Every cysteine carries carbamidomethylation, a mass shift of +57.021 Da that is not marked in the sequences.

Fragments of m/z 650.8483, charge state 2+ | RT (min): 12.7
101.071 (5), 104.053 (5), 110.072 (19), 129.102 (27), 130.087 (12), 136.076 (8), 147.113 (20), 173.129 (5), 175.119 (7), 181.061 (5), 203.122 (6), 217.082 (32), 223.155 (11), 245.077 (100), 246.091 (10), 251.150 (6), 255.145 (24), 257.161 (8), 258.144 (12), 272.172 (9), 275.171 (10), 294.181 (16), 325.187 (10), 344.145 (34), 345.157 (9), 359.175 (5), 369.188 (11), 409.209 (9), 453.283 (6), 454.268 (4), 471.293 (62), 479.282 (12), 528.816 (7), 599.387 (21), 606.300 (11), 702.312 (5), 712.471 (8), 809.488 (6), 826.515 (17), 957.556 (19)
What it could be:
1) DEVMNIKPVQK (0.99)
Molecular formula: C56H97N15O18S | Calculated monoisotopic mass: 1299.6857 Da | Precursor error: -2.8 ppm | Explained intensity: 76% | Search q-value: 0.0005 | Organism: Saccharomyces cerevisiae | Measured neutral mass: 1299.682 Da | Specificity: one end was not made by the enzyme | Residues the ladder does not order: D1-E2, P8-V9
Peak assignments: 245.077: b2; 471.293: y4; 344.145: b3; 217.082: a2; 129.102: y1-H2O; 599.387: y5; 147.113: y1; 957.556: y8; 826.515: y7; 130.087: y1-NH3; 258.144: y2-NH3; 479.282: y8(2+); 275.171: y2; 246.091: int. MN; 325.187: int. PVQ; 345.157: int. VMN; 257.161: y2-H2O; 712.471: y6; 528.816: y9(2+); 453.283: y4-H2O; 809.488: y7-NH3; 359.175: int. MNI; 101.071: imm Q; 104.053: imm M; 702.312: b6; 454.268: y4-NH3

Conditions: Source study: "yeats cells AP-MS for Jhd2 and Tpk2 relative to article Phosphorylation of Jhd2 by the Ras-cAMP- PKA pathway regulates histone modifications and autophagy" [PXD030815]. Sample: Saccharomyces cerevisiae. Conditions of this sample: material: affinity-purified protein complexes from cell lysate; medium: YPD rich medium; time: grown to OD600 1.0; extract: anti-FLAG or IgG bead affinity purification, on-bead trypsin digest. Proteins were digested with trypsin. Precursors were fragmented using HCD; instrument: Q Exactive HF.